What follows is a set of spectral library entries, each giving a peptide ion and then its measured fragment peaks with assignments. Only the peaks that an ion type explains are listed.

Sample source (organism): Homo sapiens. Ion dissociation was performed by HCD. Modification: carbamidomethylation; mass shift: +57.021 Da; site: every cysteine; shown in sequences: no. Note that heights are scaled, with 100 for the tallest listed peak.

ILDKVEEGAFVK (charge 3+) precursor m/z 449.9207
878.462 100 y8
779.394 99 y7
129.103 93 y1-H2O
617.838 80 y11²⁺
561.297 71 y10²⁺
199.181 70 a2
503.783 56 y9²⁺
147.113 36 y1
244.130 35 internal-DK
650.352 30 y6
521.309 28 y5
120.081 27 imm. F
456.283 25 internal-LDKV
246.182 23 y2
343.198 22 internal-DKV
761.384 20 y7-H2O
130.087 18 y1-NH3
393.250 17 y3
357.215 13 internal-LDK
227.176 12 b2
552.292 11 y10-H2O²⁺
1006.560 11 y9
608.835 10 y11-H2O²⁺
201.124 10 internal-LD-CO
229.118 9 internal-LD
276.135 7 internal-GAF
495.269 7 y9-NH3²⁺
228.171 5 y2-H2O
632.346 5 y6-H2O
P(correct): 99%

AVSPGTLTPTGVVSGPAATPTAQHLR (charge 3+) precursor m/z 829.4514
822.455 100 y7
923.505 40 y8
880.477 35 y18²⁺
1306.680 30 y13
171.112 27 b2
411.730 26 y7²⁺
1162.633 21 y11
930.996 20 y19²⁺
143.118 19 a2
1219.652 19 y12
1115.101 18 y23²⁺
581.817 17 y11²⁺
470.260 17 internal-PGTLT
994.538 17 y9
256.128 15 internal-PGT
175.118 12 y1
258.144 12 b3
169.097 11 internal-PA
824.450 11 b9
238.118 11 internal-PGT-H2O
725.397 11 y6
462.255 11 y8²⁺
355.197 10 b4
101.071 10 imm. Q
242.113 9 internal-SPG
626.349 6 b7
653.845 5 y13²⁺
727.400 5 b8
987.537 5 y20²⁺
141.102 5 internal-PA-CO
369.211 5 internal-PGTL
871.473 5 y18-H2O²⁺
P(correct): 99%

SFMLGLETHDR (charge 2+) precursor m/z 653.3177
827.406 100 y7
207.114 64 a2
235.109 63 b2
940.491 47 y8
366.151 28 b3
657.299 26 y5
1071.530 21 y9
528.257 20 y4
770.385 15 y6
175.120 15 y1
217.138 14 internal-ML-CO
120.082 8 imm. F
427.210 7 y3
536.261 6 b5
290.148 5 y2
810.387 5 y7-NH3
639.289 4 y5-H2O
470.748 4 y8²⁺
245.133 3 internal-ML
302.156 3 internal-MLG
518.244 2 b5-H2O
809.394 2 y7-H2O
451.239 2 a4
171.114 1 internal-LG
279.117 1 internal-FM
479.233 1 b4
110.073 1 imm. H
143.119 1 internal-LG-CO
P(correct): 99%